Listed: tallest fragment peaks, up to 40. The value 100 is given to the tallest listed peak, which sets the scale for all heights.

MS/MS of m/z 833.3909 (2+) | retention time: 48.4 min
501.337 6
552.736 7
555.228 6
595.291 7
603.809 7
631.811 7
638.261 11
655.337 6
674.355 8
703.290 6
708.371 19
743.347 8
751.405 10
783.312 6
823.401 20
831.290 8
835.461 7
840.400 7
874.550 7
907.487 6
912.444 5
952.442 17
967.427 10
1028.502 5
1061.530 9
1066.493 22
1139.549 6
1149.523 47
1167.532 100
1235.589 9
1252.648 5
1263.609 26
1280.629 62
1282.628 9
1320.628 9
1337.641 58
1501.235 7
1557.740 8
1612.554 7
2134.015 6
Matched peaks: 1167.532 b9, 1280.629 b10, 1337.641 b11, 1149.523 b9-18, 1263.609 b10-17, 1066.493 b8, 823.401 b6, 708.371 b5, 952.442 b7, 1320.628 b11-17, 595.291 b4, 631.811 b10-18^2, 1139.549 a9
Ranked matches: {"RYFQLDENTIGYF": "99%"}
Modified residues: none | Formula: C78H108N18O23 | Precursor mass error: -9.7 ppm | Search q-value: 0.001 | Protein match: Pleckstrin homology domain-containing family A member 1 (PLEKHA1, Q9HB21) | Position in protein: 211-223 | Species: Homo sapiens | Residues the ladder does not order: R1-Q4, Y12-F13

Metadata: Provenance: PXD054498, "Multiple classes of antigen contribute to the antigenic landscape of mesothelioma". Organism of origin: Homo sapiens. Sample conditions: material: pleural effusion cells; clinical group: epithelioid malignant pleural mesothelioma; extract: HLA class I peptides (W6/32 immunoprecipitation). Peptides analyzed as is, no protease digest. Data acquired on Bruker Daltonics timsTOF series.